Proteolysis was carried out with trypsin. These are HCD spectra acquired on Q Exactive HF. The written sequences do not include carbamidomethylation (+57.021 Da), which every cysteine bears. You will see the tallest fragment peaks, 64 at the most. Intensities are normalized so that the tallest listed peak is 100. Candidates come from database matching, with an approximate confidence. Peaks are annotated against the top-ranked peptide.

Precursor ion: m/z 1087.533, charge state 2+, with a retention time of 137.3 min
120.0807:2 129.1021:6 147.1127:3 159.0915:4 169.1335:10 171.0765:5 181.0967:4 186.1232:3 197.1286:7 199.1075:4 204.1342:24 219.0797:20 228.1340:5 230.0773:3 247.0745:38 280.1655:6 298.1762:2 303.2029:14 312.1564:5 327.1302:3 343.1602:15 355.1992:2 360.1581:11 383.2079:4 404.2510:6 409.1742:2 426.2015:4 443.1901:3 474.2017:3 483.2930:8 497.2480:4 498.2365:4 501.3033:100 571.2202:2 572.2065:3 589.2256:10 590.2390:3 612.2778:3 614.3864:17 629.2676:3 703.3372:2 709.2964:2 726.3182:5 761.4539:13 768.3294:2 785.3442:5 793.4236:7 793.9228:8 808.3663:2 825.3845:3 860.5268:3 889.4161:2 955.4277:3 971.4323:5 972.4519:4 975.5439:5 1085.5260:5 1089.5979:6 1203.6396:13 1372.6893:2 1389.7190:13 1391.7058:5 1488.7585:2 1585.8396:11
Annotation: 147.11 [y1+] | 204.13 [y2+] | 303.20 [y3+] | 404.25 [y4+] | 501.30 [y5+] | 614.39 [y6+] | 761.45 [y7+] | 860.53 [y8+] | 975.54 [y9+] | 1089.60 [y10+] | 1203.64 [y11+] | 1389.72 [y12+] | 1585.84 [y14+] | 793.42 [y14++] | 247.07 [b2+] | 360.16 [b3+] | 474.20 [b4+] | 589.23 [b5+] | 785.34 [b7+] | 971.43 [b8+] | 129.10 [y1-H2O+] | 186.12 [y2-H2O+] | 483.29 [y5-H2O+] | 1372.69 [y12-NH3+] | 571.22 [b5-H2O+] | 572.21 [b5-NH3+] | 768.33 [b7-NH3+] | 219.08 [a2+] | 169.13 [int. PV-CO] | 181.10 [int. PT-H2O] | 197.13 [int. PV] | 199.11 [int. PT] | 228.13 [int. IN] | 230.08 [int. ND] | 280.17 [int. PTV-H2O] | 298.18 [int. PTV] | 312.16 [int. DPV] | 327.13 [int. NDP] | 343.16 [int. IND] | 355.20 [int. PTVG] | 383.21 [int. PVW] | 426.20 [int. NDPV] | 443.19 [int. NNDV] | 497.25 [int. PVWN] | 498.24 [int. DPVW] | 726.32 [int. PVWNND] | 120.08 [immonium F] | 159.09 [immonium W] | 793.92 [y14++ 13C]
Top hit: DMINDPVWNNDVFLPTVGK, almost certain, 99%
Mods: none; Theoretical neutral mass: 2173.0514 Da; Cleavages seen: 16 of 18; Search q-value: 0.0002; Residues whose order the peaks leave open: D1-M2, P6-V7